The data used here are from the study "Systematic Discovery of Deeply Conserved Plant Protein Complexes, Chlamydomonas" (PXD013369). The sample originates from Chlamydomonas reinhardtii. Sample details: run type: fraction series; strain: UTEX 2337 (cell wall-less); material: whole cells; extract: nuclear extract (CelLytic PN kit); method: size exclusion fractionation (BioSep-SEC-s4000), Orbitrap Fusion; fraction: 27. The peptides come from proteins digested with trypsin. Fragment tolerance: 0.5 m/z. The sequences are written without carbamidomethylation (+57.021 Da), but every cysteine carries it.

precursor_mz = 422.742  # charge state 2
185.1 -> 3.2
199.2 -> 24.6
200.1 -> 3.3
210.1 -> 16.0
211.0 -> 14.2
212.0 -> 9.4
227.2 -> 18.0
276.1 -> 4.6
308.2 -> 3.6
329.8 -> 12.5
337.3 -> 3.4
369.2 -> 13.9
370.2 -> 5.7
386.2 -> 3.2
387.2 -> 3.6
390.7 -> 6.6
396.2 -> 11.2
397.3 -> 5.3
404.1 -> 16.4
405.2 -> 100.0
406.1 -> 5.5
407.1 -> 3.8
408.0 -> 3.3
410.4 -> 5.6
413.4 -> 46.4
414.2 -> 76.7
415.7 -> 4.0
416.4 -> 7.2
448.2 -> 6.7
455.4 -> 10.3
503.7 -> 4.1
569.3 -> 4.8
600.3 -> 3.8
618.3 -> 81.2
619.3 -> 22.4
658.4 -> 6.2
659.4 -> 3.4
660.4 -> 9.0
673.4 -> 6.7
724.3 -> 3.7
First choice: LIGLGDEK, probability 98%
Modified residues: none
Calculated mass: 843.4702 Da
Cleavages seen: 3 of 7
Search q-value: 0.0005
Source protein: PHD finger protein ING (CHLRE_16g668200v5, A0A2K3CUF1)
Species: Chlamydomonas reinhardtii
Residues whose order the peaks leave open: G3-L4, G5-D6, E7-K8
Explained peaks:
199.2 → a2
227.2 → b2
276.1 → y2
397.3 → b4
414.2 → prec-H2O^2
448.2 → y4
569.3 → b6
600.3 → y6-H2O
618.3 → y6
619.3 → y6 M+1